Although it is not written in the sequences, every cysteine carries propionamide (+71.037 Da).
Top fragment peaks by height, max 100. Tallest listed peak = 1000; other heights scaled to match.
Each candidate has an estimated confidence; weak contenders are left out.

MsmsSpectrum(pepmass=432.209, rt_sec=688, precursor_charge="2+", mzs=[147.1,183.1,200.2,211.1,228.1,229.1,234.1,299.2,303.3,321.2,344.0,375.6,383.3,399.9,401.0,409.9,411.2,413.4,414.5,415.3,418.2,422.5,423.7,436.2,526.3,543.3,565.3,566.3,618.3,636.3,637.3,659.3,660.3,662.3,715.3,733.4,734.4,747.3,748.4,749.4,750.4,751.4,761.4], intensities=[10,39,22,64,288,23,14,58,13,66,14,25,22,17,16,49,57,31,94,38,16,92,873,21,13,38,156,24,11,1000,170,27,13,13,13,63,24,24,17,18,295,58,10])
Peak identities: 321.2 = y3; 436.2 = y4; 565.3 = y5; 636.3 = y6; 750.4 = y7; 228.1 = b2; 299.2 = b3; 543.3 = b5; 733.4 = y7-NH3; 211.1 = b2-NH3; 411.2 = b4-NH3; 200.2 = a2; 566.3 = y5 13C; 637.3 = y6 13C; 734.4 = y7-NH3 13C; 751.4 = y7 13C
First choice: INAEDSSK
Certainty: 0.99
Molecular formula: C34H58N10O16
Theoretical neutral mass: 862.4032 Da
Share of listed intensity explained: 61%
Protein: Biotin carboxylase (accC, Q187P8)
Residues: 339-346
Observed mass: 862.403 Da
Residues whose order the peaks leave open: S6-K8

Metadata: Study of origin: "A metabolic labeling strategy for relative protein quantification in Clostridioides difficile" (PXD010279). Taxon: Clostridioides difficile 630. The study establishes 15N metabolic labeling for relative protein quantification in Clostridioides difficile 630Δerm. Cytosolic proteomes of cells grown in complex medium (BHI) and two minimal media (CDMM, CDCM), harvested in late exponential and early stationary phase in biological triplicates, were spiked with a 15N-labelled heavy standard and compared with label-free quantification (NSAF, LFQ). The sample: strain: 630Δerm; material: cells; extract: cytosolic protein fraction; medium: brain heart infusion (BHI) complex medium; time: late exponential phase; internal standard: 15N-labelled cells grown on 15N-CDCM. Protease: trypsin. Instrument used: LTQ Orbitrap Velos. Fragmentation used: CID. Fragment masses are of low resolution, good to about 0.5 m/z.